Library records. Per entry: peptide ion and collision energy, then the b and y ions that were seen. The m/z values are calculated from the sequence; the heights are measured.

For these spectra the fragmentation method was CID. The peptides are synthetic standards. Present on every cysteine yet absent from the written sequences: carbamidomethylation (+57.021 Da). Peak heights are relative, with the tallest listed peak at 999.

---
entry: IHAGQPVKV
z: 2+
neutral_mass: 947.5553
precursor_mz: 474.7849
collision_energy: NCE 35
data:
  698.420: 999  # y(7)
  418.243: 682  # y(8)^2+
  251.150: 596  # b(2)
  703.389: 564  # b(7)
  442.302: 338  # y(4)
  416.245: 193  # b(8)^2+
  627.382: 173  # y(6)
  246.181: 170  # y(2)
  322.187: 161  # b(3)
  507.267: 149  # b(5)
  831.484: 49  # b(8)
  352.198: 47  # b(7)^2+
  302.664: 45  # b(6)^2+
  379.209: 15  # b(4)
  190.108: 15  # b(4)^2+
  604.320: 14  # b(6)
  345.250: 10  # y(3)
  835.478: 10  # y(8)
  314.195: 8  # y(6)^2+
  570.361: 7  # y(5)
  254.137: 2  # b(5)^2+
  221.655: 1  # y(4)^2+

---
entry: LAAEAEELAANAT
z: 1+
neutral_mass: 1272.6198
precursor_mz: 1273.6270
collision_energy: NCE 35
data:
  1154.569: 999  # b(12)
  969.489: 387  # b(10)
  1083.532: 352  # b(11)
  898.452: 323  # b(9)
  827.415: 165  # b(8)
  714.330: 84  # b(7)
  585.288: 20  # b(6)
  1089.506: 8  # y(11)
  689.346: 8  # y(7)
  456.245: 6  # b(5)
  818.389: 5  # y(8)
  560.304: 5  # y(6)
  889.426: 5  # y(9)
  1018.469: 4  # y(10)
  385.208: 2  # b(4)
  447.220: 1  # y(5)
  1160.543: 1  # y(12)
  376.183: 1  # y(4)

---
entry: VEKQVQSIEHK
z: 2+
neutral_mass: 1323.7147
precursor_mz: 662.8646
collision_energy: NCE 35
data:
  548.809: 999  # y(9)^2+
  613.330: 602  # y(5)
  968.516: 470  # y(8)
  840.457: 400  # y(7)
  485.272: 306  # b(4)
  584.340: 266  # b(5)
  741.389: 257  # y(6)
  1041.557: 244  # b(9)
  912.515: 149  # b(8)
  589.812: 142  # b(10)^2+
  712.399: 137  # b(6)
  284.172: 115  # y(2)
  357.213: 111  # b(3)
  526.298: 103  # y(4)
  1178.616: 92  # b(10)
  799.431: 85  # b(7)
  413.214: 80  # y(3)
  1096.611: 73  # y(9)
  456.761: 39  # b(8)^2+
  356.703: 35  # b(6)^2+
  484.762: 27  # y(8)^2+
  229.118: 20  # b(2)
  521.282: 11  # b(9)^2+
  371.198: 11  # y(6)^2+
  1225.654: 6  # y(10)

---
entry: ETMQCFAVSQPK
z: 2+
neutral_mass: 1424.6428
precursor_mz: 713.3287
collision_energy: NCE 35
data:
  459.256: 999  # y(4)
  936.461: 415  # y(8)
  558.325: 413  # y(5)
  598.284: 353  # y(10)^2+
  629.362: 325  # y(6)
  244.166: 302  # y(2)
  776.430: 212  # y(7)
  1182.492: 204  # b(10)
  532.763: 177  # y(9)^2+
  967.401: 176  # b(8)
  1064.519: 164  # y(9)
  1296.608: 159  # y(11)
  1054.433: 139  # b(9)
  372.224: 133  # y(3)
  868.333: 86  # b(7)
  1195.560: 79  # y(10)
  797.296: 75  # b(6)
  650.227: 72  # b(5)
  1279.545: 67  # b(11)
  468.734: 36  # y(8)^2+
  362.138: 20  # b(3)
  231.098: 20  # b(2)
  315.184: 9  # y(6)^2+

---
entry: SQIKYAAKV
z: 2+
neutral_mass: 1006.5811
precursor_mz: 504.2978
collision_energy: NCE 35
data:
  762.414: 999  # b(7)
  216.098: 793  # b(2)
  792.498: 637  # y(7)
  679.414: 474  # y(6)
  445.758: 364  # b(8)^2+
  551.319: 315  # y(5)
  329.182: 205  # b(3)
  691.377: 190  # b(6)
  246.181: 171  # y(2)
  396.753: 92  # y(7)^2+
  388.255: 88  # y(4)
  620.340: 85  # b(5)
  890.509: 80  # b(8)
  317.218: 78  # y(3)
  460.782: 37  # y(8)^2+
  457.277: 32  # b(4)
  229.142: 29  # b(4)^2+
  381.711: 8  # b(7)^2+
  346.192: 7  # b(6)^2+
  340.211: 5  # y(6)^2+
  276.163: 4  # y(5)^2+
  920.556: 1  # y(8)

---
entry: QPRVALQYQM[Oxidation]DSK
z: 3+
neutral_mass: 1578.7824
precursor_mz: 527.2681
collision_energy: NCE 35
data:
  665.409: 999  # b(6)
  787.329: 831  # y(6)
  394.168: 353  # y(6)^2+
  624.266: 347  # y(5)
  496.207: 302  # y(4)
  458.197: 268  # y(7)^2+
  234.145: 259  # y(2)
  514.740: 242  # y(8)^2+
  673.830: 89  # b(11)^2+
  481.288: 85  # b(4)
  333.208: 84  # b(6)^2+
  915.388: 83  # y(7)
  397.238: 57  # b(7)^2+
  312.637: 54  # y(5)^2+
  717.346: 51  # b(12)^2+
  349.172: 43  # y(3)
  616.316: 34  # b(10)^2+
  382.220: 20  # b(3)
  542.799: 18  # b(9)^2+
  793.468: 18  # b(7)
  726.369: 18  # y(12)^2+
  552.325: 16  # b(5)
  175.090: 15  # y(3)^2+
  550.258: 8  # y(9)^2+
  241.148: 7  # b(4)^2+
  226.119: 3  # b(2)
  248.607: 3  # y(4)^2+
  956.531: 2  # b(8)
  1028.472: 2  # y(8)

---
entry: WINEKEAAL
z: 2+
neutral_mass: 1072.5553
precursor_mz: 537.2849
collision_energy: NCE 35
data:
  774.399: 999  # y(7)
  471.738: 513  # b(8)^2+
  942.468: 384  # b(8)
  300.171: 254  # b(2)
  871.431: 167  # b(7)
  660.356: 84  # y(6)
  203.139: 80  # y(2)
  543.256: 60  # b(4)
  414.214: 58  # b(3)
  531.314: 41  # y(5)
  436.219: 41  # b(7)^2+
  887.483: 40  # y(8)
  800.394: 36  # b(6)
  671.351: 24  # b(5)
  403.219: 22  # y(4)
  387.703: 16  # y(7)^2+
  274.176: 12  # y(3)
  444.245: 5  # y(8)^2+
  336.179: 1  # b(5)^2+

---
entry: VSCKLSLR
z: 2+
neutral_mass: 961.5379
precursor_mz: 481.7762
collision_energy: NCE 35
data:
  432.242: 999  # y(7)^2+
  388.726: 720  # y(6)^2+
  375.235: 337  # y(3)
  488.319: 333  # y(4)
  616.414: 304  # y(5)
  175.119: 230  # y(1)
  776.445: 224  # y(6)
  475.233: 174  # b(4)
  788.433: 135  # b(7)
  588.317: 120  # b(5)
  187.108: 76  # b(2)
  394.720: 66  # b(7)^2+
  288.203: 64  # y(2)
  347.138: 56  # b(3)
  863.477: 54  # y(7)
  675.349: 36  # b(6)
  238.120: 31  # b(4)^2+
  338.178: 21  # b(6)^2+